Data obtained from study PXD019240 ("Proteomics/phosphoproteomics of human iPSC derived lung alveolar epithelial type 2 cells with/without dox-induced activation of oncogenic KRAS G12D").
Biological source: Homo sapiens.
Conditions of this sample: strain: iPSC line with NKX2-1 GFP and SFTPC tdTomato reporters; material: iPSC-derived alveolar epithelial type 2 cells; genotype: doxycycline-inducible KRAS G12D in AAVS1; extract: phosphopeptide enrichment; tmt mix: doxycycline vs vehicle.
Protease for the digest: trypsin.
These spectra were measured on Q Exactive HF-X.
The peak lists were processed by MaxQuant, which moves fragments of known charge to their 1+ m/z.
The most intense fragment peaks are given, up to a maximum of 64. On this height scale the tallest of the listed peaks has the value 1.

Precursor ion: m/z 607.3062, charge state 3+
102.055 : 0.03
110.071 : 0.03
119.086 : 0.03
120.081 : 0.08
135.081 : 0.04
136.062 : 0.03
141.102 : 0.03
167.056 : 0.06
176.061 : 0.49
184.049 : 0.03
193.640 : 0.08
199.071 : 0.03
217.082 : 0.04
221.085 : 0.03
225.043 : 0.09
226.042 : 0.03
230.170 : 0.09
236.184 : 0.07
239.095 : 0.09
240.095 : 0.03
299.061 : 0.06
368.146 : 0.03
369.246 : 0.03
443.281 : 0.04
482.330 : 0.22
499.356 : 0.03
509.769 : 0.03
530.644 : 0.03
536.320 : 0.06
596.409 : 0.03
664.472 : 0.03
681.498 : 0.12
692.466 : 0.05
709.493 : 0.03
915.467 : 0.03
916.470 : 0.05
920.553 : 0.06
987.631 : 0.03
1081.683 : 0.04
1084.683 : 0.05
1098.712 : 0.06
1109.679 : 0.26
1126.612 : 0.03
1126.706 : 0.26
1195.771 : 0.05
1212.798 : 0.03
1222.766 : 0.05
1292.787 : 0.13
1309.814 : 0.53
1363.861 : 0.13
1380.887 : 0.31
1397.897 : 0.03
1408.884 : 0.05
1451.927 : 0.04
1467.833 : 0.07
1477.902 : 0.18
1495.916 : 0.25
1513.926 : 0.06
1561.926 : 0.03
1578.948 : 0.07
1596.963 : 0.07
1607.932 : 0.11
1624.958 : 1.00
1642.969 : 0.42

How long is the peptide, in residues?
Peptide length = 12 residues.

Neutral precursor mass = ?
1818.897 Da, which is the difference m/z − 1.00728 multiplied by 3.

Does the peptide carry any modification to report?
Yes, it has a TMT 6/10/11-plex tag on the N-terminus, phosphorylation on S9 and phosphorylation on S11.

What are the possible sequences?
[+229.1629]-RLPIFNRIS[+79.9663]VS[+79.9663]E
Confidence: 99%

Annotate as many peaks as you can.
- 193.640: b1²⁺
- 499.356: b2
- 596.409: b3
- 709.493: b4
- 1126.706: b7
- 217.082: y2-H3PO4
- 482.330: b2-NH3
- 692.466: b4-NH3
- 1109.679: b7-NH3
- 1222.766: b8-NH3
- 681.498: a4
- 1098.712: a7
- 102.055: Imm-E
- 120.081: Imm-F
- 230.170: tag ion

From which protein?
mRNA decay activator protein ZFP36 (ZFP36, P26651), residues 315 to 326.

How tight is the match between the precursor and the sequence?
Calc. m/z 607.3072, error -1.6 ppm.

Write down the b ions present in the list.
b1, b2, b3, b4 and b7.